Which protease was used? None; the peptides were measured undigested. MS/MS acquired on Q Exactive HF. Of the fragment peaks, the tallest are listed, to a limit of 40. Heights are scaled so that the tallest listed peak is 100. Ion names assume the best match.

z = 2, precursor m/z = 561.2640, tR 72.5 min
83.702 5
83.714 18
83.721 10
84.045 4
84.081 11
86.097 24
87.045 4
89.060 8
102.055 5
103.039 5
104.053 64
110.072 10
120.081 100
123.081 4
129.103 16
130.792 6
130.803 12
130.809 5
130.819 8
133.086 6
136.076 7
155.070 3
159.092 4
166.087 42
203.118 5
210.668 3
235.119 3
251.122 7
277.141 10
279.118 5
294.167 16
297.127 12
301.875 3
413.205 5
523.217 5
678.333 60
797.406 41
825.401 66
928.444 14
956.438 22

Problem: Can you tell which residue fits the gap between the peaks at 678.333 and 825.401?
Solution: Observed 147.068, residue mass 147.068, matched to phenylalanine (F).

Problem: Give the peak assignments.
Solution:
166.087	y1 +F
297.127	y2 +M
294.167	b2 +HR
678.333	b6
825.401	b7 +F
413.205	b7^2
956.438	b8 +M
279.118	y2-H2O
277.141	b2-NH3
797.406	a7
928.444	a8
84.045	imm(E-H2O)
102.055	imm(E)
104.053	imm(M)
110.072	imm(H)
120.081	imm(F)

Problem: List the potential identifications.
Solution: HRPTGEFMF
Reliability: almost certain

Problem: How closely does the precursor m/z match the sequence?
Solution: Taking 561.2635 as the calculated m/z, the error equals +0.9 ppm.

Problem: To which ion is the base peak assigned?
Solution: The signal at m/z 120.081 is annotated imm(F): the immonium ion of phenylalanine.

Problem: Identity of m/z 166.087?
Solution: m/z 166.087 is due to y1, that is, the last residue (F), charge 1+.